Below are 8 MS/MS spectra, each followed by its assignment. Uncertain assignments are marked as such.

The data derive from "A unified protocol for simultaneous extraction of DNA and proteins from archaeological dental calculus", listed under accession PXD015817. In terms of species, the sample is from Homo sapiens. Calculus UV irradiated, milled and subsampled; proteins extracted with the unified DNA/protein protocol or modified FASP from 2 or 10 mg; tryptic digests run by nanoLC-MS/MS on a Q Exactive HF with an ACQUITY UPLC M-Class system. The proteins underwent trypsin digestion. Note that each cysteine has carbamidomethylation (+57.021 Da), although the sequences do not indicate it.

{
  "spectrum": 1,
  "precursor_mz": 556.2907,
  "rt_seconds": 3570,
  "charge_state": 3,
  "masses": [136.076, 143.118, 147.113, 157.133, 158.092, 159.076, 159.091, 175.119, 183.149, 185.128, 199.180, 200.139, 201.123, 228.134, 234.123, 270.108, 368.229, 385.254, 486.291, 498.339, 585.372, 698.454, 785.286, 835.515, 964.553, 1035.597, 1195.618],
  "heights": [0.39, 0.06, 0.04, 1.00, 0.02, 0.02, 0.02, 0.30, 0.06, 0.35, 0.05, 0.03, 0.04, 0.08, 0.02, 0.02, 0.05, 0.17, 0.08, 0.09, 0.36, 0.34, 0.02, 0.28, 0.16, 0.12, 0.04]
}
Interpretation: ALASECAQ(+0.98)HLSLPLR
Reliability: almost certain
Chemical formula: C71H119N21O23S | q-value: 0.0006 | Source protein: Peptidoglycan recognition protein 1 (PGLYRP1, O75594) | Location: 41-55 | Residues whose order the peaks leave open: A1-L2, A3-E5, P13-L14
Ion assignments:
a2: 157.133
y5: 585.372
b2: 185.128
y6: 698.454
y1: 175.119
y7: 835.515
y3: 385.254
y8: 964.553
y9: 1035.597
y4: 498.339
y3-NH3: 368.229
int. LS: 201.123
y10: 1195.618
int. AS: 159.076
y1-NH3: 158.092

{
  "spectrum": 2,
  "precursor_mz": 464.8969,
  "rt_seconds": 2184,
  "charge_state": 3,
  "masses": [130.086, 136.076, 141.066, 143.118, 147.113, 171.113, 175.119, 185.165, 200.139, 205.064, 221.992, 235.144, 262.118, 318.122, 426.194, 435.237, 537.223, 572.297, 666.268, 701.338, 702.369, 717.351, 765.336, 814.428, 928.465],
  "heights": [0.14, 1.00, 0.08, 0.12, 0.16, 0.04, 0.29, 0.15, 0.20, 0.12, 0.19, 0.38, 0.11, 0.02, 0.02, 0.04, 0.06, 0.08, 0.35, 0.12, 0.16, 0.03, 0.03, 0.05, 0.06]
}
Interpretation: LGM(+15.99)FNIQ(+0.98)HCKK
Reliability: almost certain
Chemical formula: C60H97N17O17S2 | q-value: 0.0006 | Source protein: Alpha-1-antitrypsin (SERPINA1, P01009) | Location: 248-258 | Residues whose order the peaks leave open: L1-G2, M3-F4, C9-K10
Ion assignments:
y1: 147.113
y1-NH3: 130.086
y5: 701.338
a2: 143.118
y4: 572.297
y7: 928.465
y6: 814.428
y3: 435.237
b2: 171.113

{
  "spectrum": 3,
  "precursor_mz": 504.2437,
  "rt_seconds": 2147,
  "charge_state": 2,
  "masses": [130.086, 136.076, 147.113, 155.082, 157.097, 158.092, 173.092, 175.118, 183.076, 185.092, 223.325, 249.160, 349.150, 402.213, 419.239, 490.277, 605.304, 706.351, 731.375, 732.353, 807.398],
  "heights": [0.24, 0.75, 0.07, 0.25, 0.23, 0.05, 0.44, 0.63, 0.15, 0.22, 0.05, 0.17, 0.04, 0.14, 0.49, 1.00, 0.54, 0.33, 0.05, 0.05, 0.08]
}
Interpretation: EATTN(+0.98)APFR
Reliability: almost certain
Chemical formula: C43H66N12O16 | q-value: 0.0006 | Source protein: Leukocyte elastase inhibitor (SERPINB1, P30740) | Location: 178-186 | Residues whose order the peaks leave open: E1-A2, P7-F8
Ion assignments:
y4: 490.277
y1: 175.118
y5: 605.304
y3: 419.239
a2: 173.092
y6: 706.351
b2-H2O: 183.076
y3-NH3: 402.213
y7: 807.398
y1-NH3: 158.092

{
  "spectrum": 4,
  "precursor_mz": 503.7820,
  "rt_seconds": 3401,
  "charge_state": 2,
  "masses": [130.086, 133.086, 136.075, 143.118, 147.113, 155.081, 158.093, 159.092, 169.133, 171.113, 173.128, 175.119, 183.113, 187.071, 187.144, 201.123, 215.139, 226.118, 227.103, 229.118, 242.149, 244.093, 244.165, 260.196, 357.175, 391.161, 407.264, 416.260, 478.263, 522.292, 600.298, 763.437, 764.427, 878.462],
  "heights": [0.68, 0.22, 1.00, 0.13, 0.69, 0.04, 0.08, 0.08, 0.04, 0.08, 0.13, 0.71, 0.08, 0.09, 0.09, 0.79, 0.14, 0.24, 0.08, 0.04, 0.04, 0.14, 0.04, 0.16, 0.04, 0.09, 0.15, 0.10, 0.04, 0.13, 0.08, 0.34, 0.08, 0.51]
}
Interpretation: KDLQN(+0.98)FLK
Reliability: highly likely
Chemical formula: C46H75N11O14 | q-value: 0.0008 | Source protein: Protein S100-A9 (S100A9, P06702) | Location: 43-50 | Residues whose order the peaks leave open: L3-Q4
Ion assignments:
int. DL-CO: 201.123
y1: 147.113
y1-NH3: 130.086
y7: 878.462
y6: 763.437
b2-H2O: 226.118
y2: 260.196
y3: 407.264
int. QN(+0.98): 244.093
y4: 522.292
int. QN(+0.98)F: 391.161
b5: 600.298
b2-NH3: 227.103
int. DL: 229.118
int. DLQ: 357.175
int. LQ: 242.149

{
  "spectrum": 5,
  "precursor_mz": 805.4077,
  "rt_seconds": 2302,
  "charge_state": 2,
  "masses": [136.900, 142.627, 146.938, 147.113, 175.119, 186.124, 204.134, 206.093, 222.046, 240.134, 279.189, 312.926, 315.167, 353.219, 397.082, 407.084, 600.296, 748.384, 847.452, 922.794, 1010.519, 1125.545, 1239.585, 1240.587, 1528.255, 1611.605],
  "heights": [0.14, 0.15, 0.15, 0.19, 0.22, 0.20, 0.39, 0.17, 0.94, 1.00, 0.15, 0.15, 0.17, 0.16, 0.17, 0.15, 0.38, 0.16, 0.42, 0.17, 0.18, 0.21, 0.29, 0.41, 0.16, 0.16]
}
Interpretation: KQ(+0.98)INDYVEKGTQ(+0.98)GK
Reliability: more likely than not
Other contenders: KQIN(+0.98)DYVEKGTQ(+0.98)GK - less likely
Localization is not certain.
Source protein: Alpha-1-antitrypsin (SERPINA1, P01009) | Location: 179-192
Ion assignments (first sequence):
b2-H2O: 240.134
y8: 847.452
y11 isotope: 1240.587
y2: 204.134
b5: 600.296
y11: 1239.585
y10: 1125.545
y2-H2O: 186.124
y1: 147.113
y9: 1010.519
y3-H2O: 315.167
y7: 748.384
b3-H2O: 353.219

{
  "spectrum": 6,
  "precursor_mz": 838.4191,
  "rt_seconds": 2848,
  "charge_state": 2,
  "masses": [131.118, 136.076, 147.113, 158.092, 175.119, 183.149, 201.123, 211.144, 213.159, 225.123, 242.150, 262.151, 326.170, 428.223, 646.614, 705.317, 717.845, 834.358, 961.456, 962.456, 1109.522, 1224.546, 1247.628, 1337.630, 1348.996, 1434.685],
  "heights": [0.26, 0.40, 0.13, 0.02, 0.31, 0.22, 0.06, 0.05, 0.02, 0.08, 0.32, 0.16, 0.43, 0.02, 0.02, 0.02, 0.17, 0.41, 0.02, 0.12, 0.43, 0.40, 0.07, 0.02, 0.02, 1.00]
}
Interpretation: LQPLDFKENAEQ(+0.98)SR
Reliability: highly likely
Other contenders: LQPLDFKEN(+0.98)AEQSR - less likely
Localization is not certain.
Chemical formula: C72H114N20O26 | Source protein: Antithrombin-III (SERPINC1, P01008) | Location: 202-215 | Residues whose order the peaks leave open: L1-Q2, N9-Q12
Ion assignments (first sequence):
y12: 1434.685
int. PLD: 326.170
y9: 1109.522
y7: 834.358
y10: 1224.546
b2: 242.150
y1: 175.119
int. PL-CO: 183.149
y12^2+: 717.845
y2: 262.151
y8: 962.456
b2-NH3: 225.123
int. PL: 211.144
y1-NH3: 158.092
y11: 1337.630
y6: 705.317

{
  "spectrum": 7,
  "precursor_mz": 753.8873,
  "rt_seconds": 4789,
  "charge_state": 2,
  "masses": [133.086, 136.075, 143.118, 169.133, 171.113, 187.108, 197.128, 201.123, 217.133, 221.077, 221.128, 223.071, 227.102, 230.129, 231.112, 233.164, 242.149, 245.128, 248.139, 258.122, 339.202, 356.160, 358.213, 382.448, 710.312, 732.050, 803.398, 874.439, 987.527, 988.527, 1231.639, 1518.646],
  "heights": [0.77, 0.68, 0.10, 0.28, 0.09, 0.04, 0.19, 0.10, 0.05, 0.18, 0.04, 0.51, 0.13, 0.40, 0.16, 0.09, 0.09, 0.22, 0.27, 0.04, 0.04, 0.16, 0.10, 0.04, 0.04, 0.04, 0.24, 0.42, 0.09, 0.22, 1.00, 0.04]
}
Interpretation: QFPFLASIQ(+0.98)NQGR
Reliability: less likely
Other contenders: QFPFLASIQNQ(+0.98)GR - less likely; QFPFLASIQN(+0.98)QGR - less likely
Localization is not certain.
Ion assignments (first sequence):
y11: 1231.639
y8: 874.439
a2: 248.139
y7: 803.398
b3-NH3: 356.160
int. PFL: 358.213
y9: 987.527
b2-H2O: 258.122

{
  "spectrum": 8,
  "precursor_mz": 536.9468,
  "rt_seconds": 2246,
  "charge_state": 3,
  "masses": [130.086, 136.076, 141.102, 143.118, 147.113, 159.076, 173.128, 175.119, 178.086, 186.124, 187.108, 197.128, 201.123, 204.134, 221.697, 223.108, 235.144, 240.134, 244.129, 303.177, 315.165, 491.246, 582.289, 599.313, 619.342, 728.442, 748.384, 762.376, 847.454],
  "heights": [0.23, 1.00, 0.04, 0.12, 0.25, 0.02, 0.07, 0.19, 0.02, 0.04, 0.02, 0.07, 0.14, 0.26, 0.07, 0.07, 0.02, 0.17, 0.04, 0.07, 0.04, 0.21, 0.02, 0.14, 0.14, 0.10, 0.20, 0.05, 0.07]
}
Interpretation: KQINDYVEKGTQ(+0.98)GK
Reliability: highly likely
Chemical formula: C69H113N19O25 | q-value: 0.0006 | Source protein: Alpha-1-antitrypsin (SERPINA1, P01009) | Location: 179-192 | Residues whose order the peaks leave open: K1-D5, G10-Q12
Ion assignments:
imm(Y): 136.076
y2: 204.134
y1: 147.113
y1-NH3: 130.086
y5: 491.246
y7: 748.384
b2-NH3: 240.134
y6: 619.342
b5: 599.313
y8: 847.454
b6: 762.376
y2-H2O: 186.124
y3-H2O: 315.165
b5-NH3: 582.289
int. GT: 159.076
y2-NH3: 187.108